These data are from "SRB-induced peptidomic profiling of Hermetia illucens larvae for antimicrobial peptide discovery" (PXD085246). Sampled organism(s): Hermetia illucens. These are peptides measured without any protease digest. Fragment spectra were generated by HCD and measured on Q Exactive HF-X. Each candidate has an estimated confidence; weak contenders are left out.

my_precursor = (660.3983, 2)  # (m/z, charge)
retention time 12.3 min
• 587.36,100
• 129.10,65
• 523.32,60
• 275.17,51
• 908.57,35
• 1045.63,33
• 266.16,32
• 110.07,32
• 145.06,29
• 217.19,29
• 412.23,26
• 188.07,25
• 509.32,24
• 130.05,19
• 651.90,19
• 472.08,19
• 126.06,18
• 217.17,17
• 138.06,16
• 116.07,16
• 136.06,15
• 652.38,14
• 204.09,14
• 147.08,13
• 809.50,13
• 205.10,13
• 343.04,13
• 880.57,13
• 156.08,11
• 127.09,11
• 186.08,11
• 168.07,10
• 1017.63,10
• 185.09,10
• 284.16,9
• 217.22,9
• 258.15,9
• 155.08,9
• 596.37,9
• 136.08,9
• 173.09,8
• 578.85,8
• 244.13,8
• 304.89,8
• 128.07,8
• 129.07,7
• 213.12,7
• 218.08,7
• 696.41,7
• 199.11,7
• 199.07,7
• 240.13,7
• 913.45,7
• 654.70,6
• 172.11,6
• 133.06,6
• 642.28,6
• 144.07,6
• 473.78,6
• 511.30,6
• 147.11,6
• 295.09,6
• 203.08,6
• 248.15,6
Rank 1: [Acetyl]-AAVQRKLVHKQ - 98%
Calculated monoisotopic mass: 1318.7834 Da; Mass error: -1.0 ppm; Protein match: Zasp-like motif domain-containing protein (HERILL_LOCUS4980, A0A7R8UJB3); Residues: 2-12; Taxon: Hermetia illucens
Explained peaks:
ion	m/z
imm(H)	110.07
y1-H2O	129.07
y1-NH3	130.05
y1	147.08
b2	185.09
y2-NH3	258.15
int HK	266.16
y2	275.17
b3	284.16
y3	412.23
y4	511.30
b9++	523.32
b10-NH3++	578.85
b10++	587.36
b6	696.41
b7	809.50
a8	880.57
b8	908.57
a9	1017.63
b9	1045.63